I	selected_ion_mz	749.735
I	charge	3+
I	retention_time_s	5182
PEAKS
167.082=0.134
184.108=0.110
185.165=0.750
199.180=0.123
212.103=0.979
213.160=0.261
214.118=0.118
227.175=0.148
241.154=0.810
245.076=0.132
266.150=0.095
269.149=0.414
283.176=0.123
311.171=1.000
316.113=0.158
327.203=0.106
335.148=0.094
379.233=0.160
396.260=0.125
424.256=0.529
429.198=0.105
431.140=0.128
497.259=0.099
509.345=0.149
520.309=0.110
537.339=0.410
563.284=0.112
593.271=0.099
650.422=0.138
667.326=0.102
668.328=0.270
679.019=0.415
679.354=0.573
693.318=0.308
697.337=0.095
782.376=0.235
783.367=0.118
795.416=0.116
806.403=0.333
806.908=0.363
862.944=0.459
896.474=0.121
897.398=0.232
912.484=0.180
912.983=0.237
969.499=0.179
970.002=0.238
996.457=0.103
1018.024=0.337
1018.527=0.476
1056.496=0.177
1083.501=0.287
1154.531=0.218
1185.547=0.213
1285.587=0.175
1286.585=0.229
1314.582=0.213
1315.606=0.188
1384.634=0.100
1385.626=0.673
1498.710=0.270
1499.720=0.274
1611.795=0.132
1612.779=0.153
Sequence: VLPNVLLIAEEC[+57.0215]TKEEYVK, high
Calculated mass: 2246.1868 Da | Taxon: Homo sapiens | Order not shown by the fragments: V1-L2, T13-K14, E15-K19
Peak labels: 311.171 internal PNV | 185.165 a2 | 1385.626 y11 | 679.354 y17³⁺+i | 424.256 b4 | 1018.527 y17²⁺+i | 862.944 y14²⁺ | 679.019 y17³⁺ | 537.339 internal PNVLL | 806.908 y13²⁺+i | 1018.024 y17²⁺ | 806.403 y13²⁺ | 693.318 y11²⁺ | 1499.720 y12+i | 1498.710 y12 | 213.160 b2 | 970.002 y16²⁺+i | 912.983 y15²⁺+i | 1314.582 y10 | 1185.547 y9 | 912.484 y15²⁺ | 969.499 y16²⁺ | 1056.496 y8 | 650.422 internal PNVLLI | 1611.795 y13 | 396.260 a4 | 896.474 y7 | 327.203 internal NVL | 667.326 y5 | 593.271 y9²⁺

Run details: Sample: Homo sapiens. Sample conditions: material: cells; genotype: EGFR Y998A; extract: EGFR immunoprecipitate; method: AP-MS, Q Exactive. Fragmentation was done with HCD.